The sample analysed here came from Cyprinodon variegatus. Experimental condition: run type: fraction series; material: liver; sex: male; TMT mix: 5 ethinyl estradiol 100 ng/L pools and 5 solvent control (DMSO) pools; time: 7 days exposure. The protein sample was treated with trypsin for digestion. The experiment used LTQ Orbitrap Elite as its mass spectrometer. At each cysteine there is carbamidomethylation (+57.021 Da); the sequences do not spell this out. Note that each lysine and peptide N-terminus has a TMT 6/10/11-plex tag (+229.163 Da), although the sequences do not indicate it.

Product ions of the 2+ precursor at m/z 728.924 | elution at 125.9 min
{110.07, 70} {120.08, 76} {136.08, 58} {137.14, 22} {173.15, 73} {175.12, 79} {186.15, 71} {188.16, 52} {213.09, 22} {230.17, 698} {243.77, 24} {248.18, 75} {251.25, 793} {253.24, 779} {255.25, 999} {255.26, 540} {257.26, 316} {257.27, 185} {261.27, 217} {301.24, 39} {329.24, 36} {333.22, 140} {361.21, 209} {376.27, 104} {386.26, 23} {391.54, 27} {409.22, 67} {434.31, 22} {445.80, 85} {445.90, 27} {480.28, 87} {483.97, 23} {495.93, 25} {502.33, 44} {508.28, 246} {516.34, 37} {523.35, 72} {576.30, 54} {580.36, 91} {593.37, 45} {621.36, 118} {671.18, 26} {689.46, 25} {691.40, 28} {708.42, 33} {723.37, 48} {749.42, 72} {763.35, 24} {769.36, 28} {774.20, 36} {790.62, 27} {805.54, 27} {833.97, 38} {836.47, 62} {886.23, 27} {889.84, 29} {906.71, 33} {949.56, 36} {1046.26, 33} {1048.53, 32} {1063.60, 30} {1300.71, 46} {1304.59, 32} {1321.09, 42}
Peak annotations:
y_1 +K 376.27
y_2 +F 523.35
y_3 +G 580.36
y_4 +Q 708.42
y_5 +Q 836.47
y_6 +L 949.56
b_1 +M 361.21
b_2 +F 508.28
b_3 +L 621.36
b_4 +Q 749.42
y_4-NH3 691.40
a_1 333.22
a_2 480.28
a_3 593.37
imm(F) 120.08
tag ion 230.17
Assignment: MFLQQGFK [confident, 99%]
PTMs: only the fixed ones
Formula: C63[13C]8H111N13[15N]2O15S
Matched intensity: 28%
Cleavages seen: 7 of 7
Protein match: Serpin domain-containing protein (A0A3Q2DCA6)
Organism: Cyprinodon variegatus
Measured neutral mass: 1455.833 Da
Residues the ladder does not order: none
Further peaks fit a co-eluting peptide: VCSFLPDAYR/2 at m/z 728.88, with y_1 175.12, y_3 409.22, b_3 576.30, b_4 723.37, b_7 1048.53